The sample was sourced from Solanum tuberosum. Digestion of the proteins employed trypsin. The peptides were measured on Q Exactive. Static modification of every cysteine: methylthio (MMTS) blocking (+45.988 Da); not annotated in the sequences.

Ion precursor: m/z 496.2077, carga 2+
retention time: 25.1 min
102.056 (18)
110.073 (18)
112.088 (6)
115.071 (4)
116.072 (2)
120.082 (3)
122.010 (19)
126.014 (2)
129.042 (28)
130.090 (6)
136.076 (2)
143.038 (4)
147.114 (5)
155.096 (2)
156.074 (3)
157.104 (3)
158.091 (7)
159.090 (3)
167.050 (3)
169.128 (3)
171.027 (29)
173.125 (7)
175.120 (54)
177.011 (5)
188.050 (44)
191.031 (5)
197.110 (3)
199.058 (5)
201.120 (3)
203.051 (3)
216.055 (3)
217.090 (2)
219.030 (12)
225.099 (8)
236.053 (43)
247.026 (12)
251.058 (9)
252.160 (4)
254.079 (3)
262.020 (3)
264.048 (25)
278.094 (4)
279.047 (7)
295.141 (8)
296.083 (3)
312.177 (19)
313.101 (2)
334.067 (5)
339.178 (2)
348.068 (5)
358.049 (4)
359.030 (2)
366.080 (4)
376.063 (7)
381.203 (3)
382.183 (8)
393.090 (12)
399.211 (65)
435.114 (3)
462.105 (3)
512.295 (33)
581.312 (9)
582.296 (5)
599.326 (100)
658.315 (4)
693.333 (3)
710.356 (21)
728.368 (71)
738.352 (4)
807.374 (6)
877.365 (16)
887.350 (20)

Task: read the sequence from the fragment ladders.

Precursor: m/z 496.2077; charge: 2+; neutral mass: 990.401 Da.

In the y series, reading runs from the C-terminus and begins at water plus a proton (19.018):
y1 175.120: +156.102 = R
y2 312.177: +137.057 = H
y3 399.211: +87.034 = S
y4 512.295: +113.084 = L/I
y5 599.326: +87.031 = S
y6 728.368: +129.042 = E
y7 877.365: +148.997 = C(+45.99)
From the end of the y ladder to the whole peptide (MH+): 114.04 = N

The b-ion series, read from the N-terminus, with a start of 1.007 (one proton):
b2 264.048: +263.041 = a gap that may be C(+45.99) + N (this step gives no order)
b3 393.090: +129.042 = E

Spectrum assigned to NCESLSHR (calc. 990.401 Da). Note that the steps do not separate L from I.

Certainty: confident, 99%
Marked peaks: {"175.120": "y1", "312.177": "y2", "399.211": "y3", "512.295": "y4", "599.326": "y5", "728.368": "y6", "877.365": "y7", "264.048": "b2", "393.090": "b3", "158.091": "y1-NH3", "381.203": "y3-H2O", "382.183": "y3-NH3", "581.312": "y5-H2O", "582.296": "y5-NH3", "710.356": "y6-H2O", "376.063": "b3-NH3", "236.053": "a2", "225.099": "int SH", "279.047": "int CE", "348.068": "int CES-H2O", "366.080": "int CES", "102.056": "imm. E", "110.073": "imm. H", "112.088": "imm. R-NH3"}